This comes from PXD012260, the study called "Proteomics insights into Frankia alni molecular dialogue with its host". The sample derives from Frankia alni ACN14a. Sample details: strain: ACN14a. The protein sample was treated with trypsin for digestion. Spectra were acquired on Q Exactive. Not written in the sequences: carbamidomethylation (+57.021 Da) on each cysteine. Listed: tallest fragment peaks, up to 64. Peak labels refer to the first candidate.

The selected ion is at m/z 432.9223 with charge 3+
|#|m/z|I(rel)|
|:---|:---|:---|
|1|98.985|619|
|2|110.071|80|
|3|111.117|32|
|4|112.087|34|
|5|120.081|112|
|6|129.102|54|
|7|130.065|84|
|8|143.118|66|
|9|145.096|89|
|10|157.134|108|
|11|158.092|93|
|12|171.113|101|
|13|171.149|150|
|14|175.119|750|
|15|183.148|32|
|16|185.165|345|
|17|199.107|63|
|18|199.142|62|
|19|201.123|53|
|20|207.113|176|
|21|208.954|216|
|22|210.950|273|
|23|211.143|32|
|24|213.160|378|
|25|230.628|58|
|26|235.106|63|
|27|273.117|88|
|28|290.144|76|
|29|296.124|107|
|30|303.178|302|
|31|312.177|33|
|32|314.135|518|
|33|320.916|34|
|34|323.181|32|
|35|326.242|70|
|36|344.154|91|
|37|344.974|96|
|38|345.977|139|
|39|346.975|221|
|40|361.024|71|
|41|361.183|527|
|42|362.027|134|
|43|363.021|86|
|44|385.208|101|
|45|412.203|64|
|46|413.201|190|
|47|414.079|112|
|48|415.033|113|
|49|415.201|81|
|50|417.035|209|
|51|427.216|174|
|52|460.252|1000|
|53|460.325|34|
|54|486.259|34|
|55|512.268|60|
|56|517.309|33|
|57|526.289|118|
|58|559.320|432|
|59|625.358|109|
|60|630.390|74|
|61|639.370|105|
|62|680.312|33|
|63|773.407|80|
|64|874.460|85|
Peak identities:
* 112.087 = immonium R-NH3
* 143.118 = internal VA-CO
* 158.092 = y1-NH3
* 171.113 = internal VA
* 171.149 = internal VV-CO
* 175.119 = y1
* 183.148 = internal LP-CO
* 185.165 = a2
* 199.107 = internal PT
* 199.142 = internal VV
* 211.143 = internal LP
* 213.160 = b2
* 230.628 = y4(2+)
* 273.117 = y2-NH3
* 290.144 = y2
* 296.124 = internal PTD-H2O
* 314.135 = internal PTD
* 326.242 = b3
* 344.154 = y3-NH3
* 361.183 = y3
* 385.208 = internal VVAD
* 413.201 = internal PTDV
* 427.216 = internal LPTD
* 460.252 = y4
* 486.259 = y9(2+)
* 512.268 = internal PTDVV
* 559.320 = y5
* 639.370 = b6
* 773.407 = y7
* 874.460 = y8
Candidate peptides: {"IVLPTDVVVADR": "99%"}
Modifications: none; Error: +0.1 ppm; Intensity explained: 59%; Source protein: Phosphoglycerate kinase (pgk, Q0RH06); Position in protein: 267-278; Precursor neutral mass: 1295.745 Da; Order not fixed by the main ion series: I1-V2